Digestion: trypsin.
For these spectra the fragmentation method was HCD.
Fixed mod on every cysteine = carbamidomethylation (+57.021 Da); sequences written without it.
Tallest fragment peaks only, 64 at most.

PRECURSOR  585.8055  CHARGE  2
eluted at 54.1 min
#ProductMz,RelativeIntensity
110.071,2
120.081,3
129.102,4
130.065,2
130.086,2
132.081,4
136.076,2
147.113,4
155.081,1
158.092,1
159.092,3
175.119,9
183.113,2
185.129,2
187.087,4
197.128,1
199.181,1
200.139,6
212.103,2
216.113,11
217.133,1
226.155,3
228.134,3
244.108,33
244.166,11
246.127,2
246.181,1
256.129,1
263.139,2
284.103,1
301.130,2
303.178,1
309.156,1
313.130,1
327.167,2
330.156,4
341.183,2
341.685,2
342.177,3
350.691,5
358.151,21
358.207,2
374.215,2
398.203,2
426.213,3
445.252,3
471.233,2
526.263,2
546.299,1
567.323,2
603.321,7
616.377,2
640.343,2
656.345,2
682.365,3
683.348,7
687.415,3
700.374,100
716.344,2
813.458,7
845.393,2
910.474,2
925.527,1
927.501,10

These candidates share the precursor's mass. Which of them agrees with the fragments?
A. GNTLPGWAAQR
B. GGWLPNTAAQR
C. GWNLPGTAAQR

GWNLPGTAAQR (C).

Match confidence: confident, 99%
Assignments: 175.12 y(1); 303.18 y(2); 374.22 y(3); 445.25 y(4); 546.30 y(5); 603.32 y(6); 700.37 y(7); 350.69 y(7) 2+; 813.46 y(8); 927.50 y(9); 244.11 b(2); 358.15 b(3); 471.23 b(4); 158.09 y(1)-NH3; 682.37 y(7)-H2O; 683.35 y(7)-NH3; 341.69 y(7)-H2O 2+; 342.18 y(7)-NH3 2+; 910.47 y(9)-NH3; 216.11 a(2); 330.16 a(3); 155.08 internal PG; 200.14 internal NL-CO; 228.13 internal NL; 256.13 internal PGT; 301.13 internal WN; 327.17 internal PGTA; 398.20 internal PGTAA; 526.26 internal PGTAAQ; 159.09 imm(W)